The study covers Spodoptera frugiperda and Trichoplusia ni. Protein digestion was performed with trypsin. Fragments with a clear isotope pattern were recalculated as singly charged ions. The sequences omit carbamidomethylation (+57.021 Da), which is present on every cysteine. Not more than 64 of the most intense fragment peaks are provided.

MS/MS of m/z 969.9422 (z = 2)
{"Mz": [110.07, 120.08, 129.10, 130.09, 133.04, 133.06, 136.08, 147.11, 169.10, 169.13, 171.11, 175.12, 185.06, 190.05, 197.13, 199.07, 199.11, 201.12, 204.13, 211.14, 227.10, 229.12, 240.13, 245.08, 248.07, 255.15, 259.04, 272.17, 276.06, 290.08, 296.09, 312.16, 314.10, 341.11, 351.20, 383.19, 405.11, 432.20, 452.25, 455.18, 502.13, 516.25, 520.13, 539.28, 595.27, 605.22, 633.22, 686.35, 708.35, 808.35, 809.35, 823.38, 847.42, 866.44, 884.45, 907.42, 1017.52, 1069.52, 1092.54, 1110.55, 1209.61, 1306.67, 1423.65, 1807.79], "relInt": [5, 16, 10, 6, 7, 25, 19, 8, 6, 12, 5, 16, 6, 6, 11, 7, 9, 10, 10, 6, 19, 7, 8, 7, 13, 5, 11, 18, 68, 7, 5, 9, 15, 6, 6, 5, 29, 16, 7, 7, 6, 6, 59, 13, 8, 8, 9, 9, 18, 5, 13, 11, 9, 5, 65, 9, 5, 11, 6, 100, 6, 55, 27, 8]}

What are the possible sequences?
DCEDLPVPEPTFSTFGK
Probability correct: 99%

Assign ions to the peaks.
[(147.11, "y1"), (204.13, "y2"), (351.20, "y3"), (452.25, "y4"), (539.28, "y5"), (686.35, "y6"), (884.45, "y8"), (1110.55, "y10"), (1209.61, "y11"), (1306.67, "y12"), (276.06, "b2"), (405.11, "b3"), (520.13, "b4"), (633.22, "b5"), (129.10, "y1-H2O"), (130.09, "y1-NH3"), (866.44, "y8-H2O"), (1092.54, "y10-H2O"), (502.13, "b4-H2O"), (248.07, "a2"), (605.22, "a5"), (169.13, "internal PV-CO"), (171.11, "internal PT-CO"), (197.13, "internal PV"), (199.11, "internal PT"), (201.12, "internal DL-CO"), (211.14, "internal LP"), (227.10, "internal PE"), (229.12, "internal DL"), (245.08, "internal ED"), (290.08, "internal CE"), (120.08, "F immonium"), (133.04, "C(cam) immonium")]